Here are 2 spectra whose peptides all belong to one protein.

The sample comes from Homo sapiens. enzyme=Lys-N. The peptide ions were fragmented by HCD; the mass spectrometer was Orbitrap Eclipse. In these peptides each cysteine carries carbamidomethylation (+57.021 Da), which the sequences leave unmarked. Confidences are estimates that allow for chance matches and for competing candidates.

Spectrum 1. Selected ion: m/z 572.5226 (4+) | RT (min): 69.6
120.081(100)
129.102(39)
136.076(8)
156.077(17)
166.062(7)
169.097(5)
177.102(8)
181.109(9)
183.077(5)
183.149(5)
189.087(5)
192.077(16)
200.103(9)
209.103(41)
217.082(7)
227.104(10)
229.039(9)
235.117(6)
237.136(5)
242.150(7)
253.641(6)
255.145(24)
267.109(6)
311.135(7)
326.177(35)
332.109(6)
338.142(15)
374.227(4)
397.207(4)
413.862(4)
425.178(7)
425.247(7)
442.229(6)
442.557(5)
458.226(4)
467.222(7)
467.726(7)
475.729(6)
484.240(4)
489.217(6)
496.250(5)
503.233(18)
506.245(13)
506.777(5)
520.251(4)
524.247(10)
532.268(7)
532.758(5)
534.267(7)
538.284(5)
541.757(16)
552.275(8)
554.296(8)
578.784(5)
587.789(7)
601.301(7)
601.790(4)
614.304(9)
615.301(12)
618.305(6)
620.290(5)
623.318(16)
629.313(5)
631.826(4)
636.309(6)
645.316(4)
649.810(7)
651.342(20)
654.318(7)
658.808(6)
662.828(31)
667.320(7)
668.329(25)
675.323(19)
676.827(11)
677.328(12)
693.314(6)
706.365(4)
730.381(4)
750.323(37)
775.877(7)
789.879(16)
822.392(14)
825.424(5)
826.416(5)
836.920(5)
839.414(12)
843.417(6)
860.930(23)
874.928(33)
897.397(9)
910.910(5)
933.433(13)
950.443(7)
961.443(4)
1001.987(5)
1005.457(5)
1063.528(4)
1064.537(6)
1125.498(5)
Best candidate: KACEFGGFQAQIQFGPHVEH
Probability: 0.99
Interpreted peaks: 156.077 y1 | 618.305 y5 | 675.323 y6 | 822.392 y7 | 950.443 y8 | 475.729 y8^2 | 1063.528 y9 | 532.268 y9^2 | 631.826 y11^2 | 826.416 y15^2 | 489.217 b4 | 693.314 b6 | 750.323 b7 | 897.397 b8 | 1001.987 b18^2 | 668.329 b18^3 | 267.109 y2-18 | 503.233 y4-18 | 933.433 y8-17 | 467.222 y8-17^2 | 587.789 y10-17^2 | 874.928 b16-18^2 | 120.081 F immonium | 467.726 y8-17^2+i

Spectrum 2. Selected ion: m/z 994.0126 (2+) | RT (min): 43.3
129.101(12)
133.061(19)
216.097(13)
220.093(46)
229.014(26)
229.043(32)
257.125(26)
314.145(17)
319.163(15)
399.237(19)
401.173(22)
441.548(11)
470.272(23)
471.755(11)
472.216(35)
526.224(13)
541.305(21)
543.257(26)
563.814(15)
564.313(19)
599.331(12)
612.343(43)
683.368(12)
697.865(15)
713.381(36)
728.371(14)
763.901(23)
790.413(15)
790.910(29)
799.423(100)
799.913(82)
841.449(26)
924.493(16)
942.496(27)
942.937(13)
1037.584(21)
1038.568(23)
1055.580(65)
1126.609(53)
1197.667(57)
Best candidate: KQAAAAATQTIAASQNAAVSN
Probability: 0.99
Interpreted peaks: 133.061 y1 | 220.093 y2 | 319.163 y3 | 399.237 b4 | 470.272 b5 | 541.305 b6 | 612.343 b7 | 713.381 b8 | 841.449 b9 | 942.496 b10 | 471.755 b10^2 | 1055.580 b11 | 1126.609 b12 | 563.814 b12^2 | 1197.667 b13 | 599.331 b13^2 | 763.901 b16^2 | 799.423 b17^2 | 924.493 b10-18 | 1037.584 b11-18 | 1038.568 b11-17 | 697.865 b15-18^2 | 790.413 b17-18^2 | 790.910 b17-17^2 | 216.097 int SQ | 257.125 int NAA | 314.145 int QNA | 564.313 b12^2+i

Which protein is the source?
Talin-2 (TLN2, Q9Y4G6).